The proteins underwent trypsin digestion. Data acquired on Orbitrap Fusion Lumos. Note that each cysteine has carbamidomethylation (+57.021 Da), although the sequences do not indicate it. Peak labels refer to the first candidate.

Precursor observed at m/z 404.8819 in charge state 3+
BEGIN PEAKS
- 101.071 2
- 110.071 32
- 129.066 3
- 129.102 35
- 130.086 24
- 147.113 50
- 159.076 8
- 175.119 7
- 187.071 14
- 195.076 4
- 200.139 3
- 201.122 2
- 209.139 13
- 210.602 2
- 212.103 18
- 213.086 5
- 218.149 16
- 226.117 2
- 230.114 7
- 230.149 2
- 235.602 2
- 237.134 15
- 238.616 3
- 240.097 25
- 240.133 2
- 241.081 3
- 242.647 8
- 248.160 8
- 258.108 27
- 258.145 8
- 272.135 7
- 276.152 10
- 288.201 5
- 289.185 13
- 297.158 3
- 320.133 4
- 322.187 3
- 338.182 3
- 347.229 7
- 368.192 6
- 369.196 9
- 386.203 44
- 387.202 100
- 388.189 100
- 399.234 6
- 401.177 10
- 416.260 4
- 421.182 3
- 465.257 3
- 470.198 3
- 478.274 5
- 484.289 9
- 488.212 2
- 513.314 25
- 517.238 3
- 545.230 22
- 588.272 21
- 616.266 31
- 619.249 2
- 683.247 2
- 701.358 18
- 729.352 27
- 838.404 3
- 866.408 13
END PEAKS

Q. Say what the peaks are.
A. 147.113 is y1 +K, 248.160 is y2 +T, 347.229 is y3 +V, 484.289 is y4 +H, 242.647 is y4++, 272.135 is b2 +RD, 401.177 is b3 +E, 488.212 is b4 +S, 545.230 is b5 +G, 616.266 is b6 +A, 729.352 is b7 +I, 866.408 is b8 +H, 129.102 is y1-H2O, 130.086 is y1-NH3, 230.149 is y2-H2O, 470.198 is b4-H2O, 235.602 is b4-H2O++, 517.238 is a5, 588.272 is a6, 701.358 is a7, 322.187 is int AIH, 338.182 is int HVT, 110.071 is immonium H

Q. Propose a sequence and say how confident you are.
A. RDESGAIHVTK (almost certain, 99%)

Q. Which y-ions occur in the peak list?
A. y1, y2, y3 and y4.

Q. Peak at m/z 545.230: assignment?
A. You are looking at b5 at m/z 545.230, which corresponds to the first 5 residues (RDESG), charge 1+.

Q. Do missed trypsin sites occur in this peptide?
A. Count: 1. Location: after R1.

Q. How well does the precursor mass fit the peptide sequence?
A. The expected m/z is 404.8826, making the error -1.6 ppm.